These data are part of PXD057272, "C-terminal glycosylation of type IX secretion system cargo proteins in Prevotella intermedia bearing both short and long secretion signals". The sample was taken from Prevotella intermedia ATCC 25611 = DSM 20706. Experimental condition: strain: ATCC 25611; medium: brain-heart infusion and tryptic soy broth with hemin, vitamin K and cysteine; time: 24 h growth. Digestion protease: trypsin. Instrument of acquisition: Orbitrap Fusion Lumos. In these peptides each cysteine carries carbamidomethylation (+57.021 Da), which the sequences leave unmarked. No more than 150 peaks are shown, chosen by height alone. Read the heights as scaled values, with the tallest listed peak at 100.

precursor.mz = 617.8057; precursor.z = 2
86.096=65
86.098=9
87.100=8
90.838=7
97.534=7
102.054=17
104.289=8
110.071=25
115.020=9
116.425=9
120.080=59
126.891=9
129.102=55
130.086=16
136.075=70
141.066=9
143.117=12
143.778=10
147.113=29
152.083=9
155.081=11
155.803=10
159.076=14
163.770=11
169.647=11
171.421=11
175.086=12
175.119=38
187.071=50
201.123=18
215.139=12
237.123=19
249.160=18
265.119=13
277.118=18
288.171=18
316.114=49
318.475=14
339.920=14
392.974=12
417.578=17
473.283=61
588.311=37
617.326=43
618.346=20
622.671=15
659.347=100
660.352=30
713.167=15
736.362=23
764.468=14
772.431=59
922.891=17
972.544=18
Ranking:
#1 ADEFLADGLGAR [0.99]
Chemical formula: C53H83N15O19
Calculated mass: 1233.5990 Da
Precursor error: -1.7 ppm
Share of listed intensity explained: 47%
Bond coverage: 7 of 11
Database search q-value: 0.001
Measured neutral mass: 1233.597 Da
Annotated peaks:
mz,ion
175.119,y1
473.283,y5
588.311,y6
659.347,y7
772.431,y8
187.071,b2
316.114,b3
159.076,a2
277.118,EF internal
86.096,imm L/I
102.054,imm E
120.080,imm F
87.100,imm L/I 13C
660.352,y7 13C